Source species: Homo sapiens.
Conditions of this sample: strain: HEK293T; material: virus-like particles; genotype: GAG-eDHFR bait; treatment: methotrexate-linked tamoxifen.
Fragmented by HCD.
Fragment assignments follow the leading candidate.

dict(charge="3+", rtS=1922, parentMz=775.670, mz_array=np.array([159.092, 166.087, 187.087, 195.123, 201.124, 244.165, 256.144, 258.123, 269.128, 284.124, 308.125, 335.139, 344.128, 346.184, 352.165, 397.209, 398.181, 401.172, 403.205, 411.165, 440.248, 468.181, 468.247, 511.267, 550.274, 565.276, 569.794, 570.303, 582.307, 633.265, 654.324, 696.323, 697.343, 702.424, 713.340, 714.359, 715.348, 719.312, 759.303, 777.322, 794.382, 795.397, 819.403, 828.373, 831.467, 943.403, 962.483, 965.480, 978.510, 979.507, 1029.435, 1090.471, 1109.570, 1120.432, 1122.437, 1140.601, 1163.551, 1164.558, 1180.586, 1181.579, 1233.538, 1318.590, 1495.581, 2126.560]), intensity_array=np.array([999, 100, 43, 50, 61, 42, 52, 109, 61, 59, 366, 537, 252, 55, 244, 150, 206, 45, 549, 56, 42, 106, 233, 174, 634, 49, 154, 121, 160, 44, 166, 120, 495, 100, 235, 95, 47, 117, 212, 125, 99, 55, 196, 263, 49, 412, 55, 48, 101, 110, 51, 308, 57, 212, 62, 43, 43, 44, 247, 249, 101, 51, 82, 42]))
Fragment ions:
346.18,y4
403.21,y5 +G
550.27,y6 +F
697.34,y7 +F
828.37,y8 +M
943.40,y9 +D
1090.47,y10 +F
1318.59,y12 +DI
1122.44,b11
344.13,int. PMD
352.17,int. FFG
719.31,int. PMDIFD
Possible peptides:
1. (+42.01)-SGSPSFSSPMDIFDMFFGGGGR | fairly confident, 90%
Mods: acetylation on the N-terminus
Intensity explained: 33%
Protein: DnaJ homolog subfamily A member 4 (DNAJA4, Q8WW22)
Location: 77-98